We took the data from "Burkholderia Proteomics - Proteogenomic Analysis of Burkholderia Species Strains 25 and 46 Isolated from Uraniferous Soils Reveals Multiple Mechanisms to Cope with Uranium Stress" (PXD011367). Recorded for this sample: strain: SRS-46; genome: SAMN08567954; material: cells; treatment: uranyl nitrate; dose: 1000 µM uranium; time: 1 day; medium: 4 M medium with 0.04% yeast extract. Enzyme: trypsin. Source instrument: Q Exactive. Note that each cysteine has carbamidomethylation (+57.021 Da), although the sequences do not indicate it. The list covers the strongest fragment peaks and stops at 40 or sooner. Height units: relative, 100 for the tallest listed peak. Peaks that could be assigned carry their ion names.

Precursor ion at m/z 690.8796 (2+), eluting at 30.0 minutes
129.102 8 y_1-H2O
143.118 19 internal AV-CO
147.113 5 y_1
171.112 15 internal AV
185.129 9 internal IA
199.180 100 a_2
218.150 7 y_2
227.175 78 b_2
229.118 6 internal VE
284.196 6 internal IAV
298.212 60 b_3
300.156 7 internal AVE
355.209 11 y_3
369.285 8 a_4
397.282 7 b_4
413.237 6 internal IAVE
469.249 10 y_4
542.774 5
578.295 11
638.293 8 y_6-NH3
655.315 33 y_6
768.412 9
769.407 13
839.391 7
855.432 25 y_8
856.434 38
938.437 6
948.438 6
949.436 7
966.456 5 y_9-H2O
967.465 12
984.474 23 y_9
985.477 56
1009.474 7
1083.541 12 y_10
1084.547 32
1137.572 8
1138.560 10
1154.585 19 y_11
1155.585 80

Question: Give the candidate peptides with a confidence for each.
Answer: IIAVESLGENHAK
Confidence: 0.99
Competing matches: none

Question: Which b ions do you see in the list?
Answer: b2, b3 and b4.

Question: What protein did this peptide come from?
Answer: DNA-directed RNA polymerase subunit alpha (rpoA, A0A107J2S3, Burkholderia ubonensis), residues 10 to 22.

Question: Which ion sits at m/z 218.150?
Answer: m/z 218.150 is y_2: the last 2 residues (AK), charge 1+.